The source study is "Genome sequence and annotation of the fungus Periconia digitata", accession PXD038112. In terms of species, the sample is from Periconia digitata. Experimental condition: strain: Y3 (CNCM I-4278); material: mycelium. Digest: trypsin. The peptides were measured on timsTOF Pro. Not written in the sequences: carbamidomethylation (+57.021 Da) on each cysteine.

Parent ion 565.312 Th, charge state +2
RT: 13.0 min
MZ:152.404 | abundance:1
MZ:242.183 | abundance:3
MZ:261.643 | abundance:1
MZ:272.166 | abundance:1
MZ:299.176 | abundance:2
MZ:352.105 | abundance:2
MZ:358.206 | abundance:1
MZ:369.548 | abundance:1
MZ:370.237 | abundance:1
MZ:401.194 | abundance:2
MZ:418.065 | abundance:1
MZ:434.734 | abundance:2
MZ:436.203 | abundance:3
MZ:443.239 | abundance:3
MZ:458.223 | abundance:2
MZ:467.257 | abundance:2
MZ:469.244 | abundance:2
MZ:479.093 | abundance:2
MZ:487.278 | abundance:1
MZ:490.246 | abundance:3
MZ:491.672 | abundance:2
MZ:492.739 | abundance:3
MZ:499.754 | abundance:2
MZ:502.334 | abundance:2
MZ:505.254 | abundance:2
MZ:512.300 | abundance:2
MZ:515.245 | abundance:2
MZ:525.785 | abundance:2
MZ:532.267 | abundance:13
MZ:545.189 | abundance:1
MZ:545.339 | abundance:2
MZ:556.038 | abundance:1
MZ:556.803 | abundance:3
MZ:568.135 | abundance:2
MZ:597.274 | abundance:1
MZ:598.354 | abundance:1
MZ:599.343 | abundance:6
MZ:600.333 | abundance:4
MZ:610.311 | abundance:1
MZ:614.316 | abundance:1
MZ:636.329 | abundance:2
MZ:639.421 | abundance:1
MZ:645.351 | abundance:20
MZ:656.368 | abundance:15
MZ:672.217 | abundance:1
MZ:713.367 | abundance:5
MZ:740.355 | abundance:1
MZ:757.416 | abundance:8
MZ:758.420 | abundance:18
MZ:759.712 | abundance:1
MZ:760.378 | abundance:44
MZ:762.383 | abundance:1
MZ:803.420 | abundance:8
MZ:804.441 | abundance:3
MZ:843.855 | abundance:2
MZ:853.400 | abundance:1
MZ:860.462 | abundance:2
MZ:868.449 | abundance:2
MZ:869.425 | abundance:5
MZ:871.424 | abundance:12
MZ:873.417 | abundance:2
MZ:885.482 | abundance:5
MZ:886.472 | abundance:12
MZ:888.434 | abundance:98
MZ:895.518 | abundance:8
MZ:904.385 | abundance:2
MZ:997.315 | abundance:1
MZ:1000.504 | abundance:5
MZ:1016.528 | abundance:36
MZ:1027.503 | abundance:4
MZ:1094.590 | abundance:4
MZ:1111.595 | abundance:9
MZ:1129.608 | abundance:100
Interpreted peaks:
532.267  y4
645.351  y5
760.378  y6
888.434  y7
1016.528  y8
242.183  b2
370.237  b3
598.354  b5
515.245  y4-NH3
436.203  y7-NH3++
467.257  b4-H2O
469.244  b8-H2O++
1129.608  precursor
Best hit: LKQDLDIER
Conf.: very high, 99%
Chemical formula: C48H84N14O17; Monoisotopic mass: 1128.6139 Da; Explained intensity: 61%; Bonds covered: 5 of 8; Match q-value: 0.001; From protein: Phosphatidate cytidylyltransferase, mitochondrial (PDIGIT_LOCUS3669, A0A9W4U938); Species: Periconia digitata; Residues whose order the peaks leave open: D6-R9